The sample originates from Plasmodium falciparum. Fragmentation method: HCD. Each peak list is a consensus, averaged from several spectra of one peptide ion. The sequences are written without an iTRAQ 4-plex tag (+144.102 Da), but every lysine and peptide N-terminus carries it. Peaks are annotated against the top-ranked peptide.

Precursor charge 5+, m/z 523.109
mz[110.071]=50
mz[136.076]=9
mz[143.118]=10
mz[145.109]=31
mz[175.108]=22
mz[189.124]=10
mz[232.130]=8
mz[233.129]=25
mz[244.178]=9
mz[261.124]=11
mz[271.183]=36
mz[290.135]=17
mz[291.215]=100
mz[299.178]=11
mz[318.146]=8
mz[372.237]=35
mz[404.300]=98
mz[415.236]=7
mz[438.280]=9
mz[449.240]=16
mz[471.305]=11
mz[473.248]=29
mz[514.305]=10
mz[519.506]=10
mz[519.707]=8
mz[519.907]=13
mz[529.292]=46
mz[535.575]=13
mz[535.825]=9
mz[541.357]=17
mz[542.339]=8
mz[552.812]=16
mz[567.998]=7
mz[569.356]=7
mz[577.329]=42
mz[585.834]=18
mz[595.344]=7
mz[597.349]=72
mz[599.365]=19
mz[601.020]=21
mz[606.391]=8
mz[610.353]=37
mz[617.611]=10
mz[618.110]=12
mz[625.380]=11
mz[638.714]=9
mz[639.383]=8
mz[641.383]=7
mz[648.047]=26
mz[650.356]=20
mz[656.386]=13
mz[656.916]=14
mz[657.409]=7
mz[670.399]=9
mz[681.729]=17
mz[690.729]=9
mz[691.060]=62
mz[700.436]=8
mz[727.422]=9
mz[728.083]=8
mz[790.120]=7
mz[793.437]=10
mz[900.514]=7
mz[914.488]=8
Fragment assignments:
mz,ion
291.215,y1 +K
404.300,y2 +L
541.357,y3 +H
271.183,y3²⁺
670.399,y4 +E
606.391,y8²⁺
656.916,y9²⁺ +T
438.280,y9³⁺
790.120,y18³⁺
244.178,b1 +V
473.248,b3 +ND
415.236,b6²⁺ +TVR
529.292,b8²⁺ +LD
585.834,b9²⁺ +L
650.356,b10²⁺ +E
577.329,b13³⁺ +TGK
610.353,b14³⁺ +V
648.047,b15³⁺ +L
691.060,b16³⁺ +E
519.506,prec-H2O⁵⁺
519.707,prec-NH3⁵⁺
110.071,H immonium
145.109,tag ion
519.907,prec-NH3⁵⁺ 13C
657.409,y9²⁺ 13C
Sequence: VNDTVRLDLETGKVLEHLK (99%)
Mods: only the fixed ones | Chemical formula: C107[13C]9H199N30[15N]3O34 | Theoretical neutral mass: 2610.5070 Da | Matched intensity: 58% | Backbone bonds with an ion: 13 of 18